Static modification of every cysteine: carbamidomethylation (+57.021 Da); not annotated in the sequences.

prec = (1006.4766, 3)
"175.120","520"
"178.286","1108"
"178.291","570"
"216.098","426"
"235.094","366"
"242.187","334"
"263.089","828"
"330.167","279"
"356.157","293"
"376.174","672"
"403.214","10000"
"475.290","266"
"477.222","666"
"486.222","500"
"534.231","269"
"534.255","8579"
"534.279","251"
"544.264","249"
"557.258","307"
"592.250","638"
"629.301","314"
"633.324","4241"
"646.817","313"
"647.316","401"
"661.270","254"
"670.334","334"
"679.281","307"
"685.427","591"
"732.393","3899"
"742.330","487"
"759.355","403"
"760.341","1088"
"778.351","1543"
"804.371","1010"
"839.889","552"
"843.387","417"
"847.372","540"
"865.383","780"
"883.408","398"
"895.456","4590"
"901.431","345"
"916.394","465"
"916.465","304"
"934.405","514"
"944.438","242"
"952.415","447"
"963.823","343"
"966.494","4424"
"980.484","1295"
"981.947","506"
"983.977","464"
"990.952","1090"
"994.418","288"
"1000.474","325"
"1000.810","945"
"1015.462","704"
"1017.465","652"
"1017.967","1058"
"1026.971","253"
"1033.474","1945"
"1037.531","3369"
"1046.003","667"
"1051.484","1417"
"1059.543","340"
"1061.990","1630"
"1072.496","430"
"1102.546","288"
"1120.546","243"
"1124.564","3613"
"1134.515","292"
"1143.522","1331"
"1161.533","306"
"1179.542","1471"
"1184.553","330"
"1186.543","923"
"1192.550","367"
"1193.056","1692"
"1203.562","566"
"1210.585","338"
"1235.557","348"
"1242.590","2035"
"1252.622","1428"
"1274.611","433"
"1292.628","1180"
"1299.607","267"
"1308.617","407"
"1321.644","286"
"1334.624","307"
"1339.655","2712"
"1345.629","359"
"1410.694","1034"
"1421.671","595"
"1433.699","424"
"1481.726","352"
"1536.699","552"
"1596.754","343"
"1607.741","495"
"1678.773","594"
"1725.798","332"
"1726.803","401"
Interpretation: MMLTDSVSSVQIEDAASQSAAYVVMPMR
Estimated probability: 99%
Next best: n/a
Molecular formula: C126H209N33O44S4 | Calculated monoisotopic mass: 3016.4014 Da | Precursor error: +2.2 ppm | Explained intensity: 70% | Cleavages seen: 25 of 27 | Source protein: Beta sliding clamp (dnaN, P0A990) | Residues: 338-365 | Measured neutral mass: 3016.408 Da
Peak annotations: 175.120: y1, 216.098: internal SQ, 235.094: a2, 263.089: b2, 330.167: internal LTD, 376.174: b3, 403.214: y3, 477.222: b4, 486.222: internal QIED, 534.255: y4, 592.250: b5, 633.324: y5, 661.270: b6-18, 670.334: y12^2, 679.281: b6, 732.393: y6, 760.341: b7-18, 778.351: b7, 847.372: b8-18, 865.383: b8, 895.456: y7, 934.405: b9-18, 952.415: b9, 966.494: y8, 983.977: y18^2, 1000.474: parent-18^3, 1000.810: parent-17^3, 1033.474: b10-18, 1037.531: y9, 1051.484: b10, 1120.546: y21^2, 1124.564: y10, 1161.533: b11-18, 1179.542: b11, 1252.622: y11, 1274.611: b12-18, 1292.628: b12, 1339.655: y12, 1410.694: y13, 1421.671: b13, 1481.726: y14, 1536.699: b14, 1596.754: y15, 1607.741: b15, 1678.773: b16, 1725.798: y16, 1726.803: y16 13C

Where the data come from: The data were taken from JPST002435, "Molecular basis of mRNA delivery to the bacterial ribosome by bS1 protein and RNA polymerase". Sample organism: Escherichia coli. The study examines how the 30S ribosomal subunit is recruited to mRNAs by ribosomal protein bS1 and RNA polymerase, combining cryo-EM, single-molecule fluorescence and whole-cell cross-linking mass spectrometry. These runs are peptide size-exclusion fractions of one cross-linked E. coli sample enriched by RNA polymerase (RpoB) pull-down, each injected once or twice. Recorded for this sample: fraction: peptide SEC fraction 6. Proteins were digested with trypsin. Setup: Orbitrap Fusion Lumos, HCD.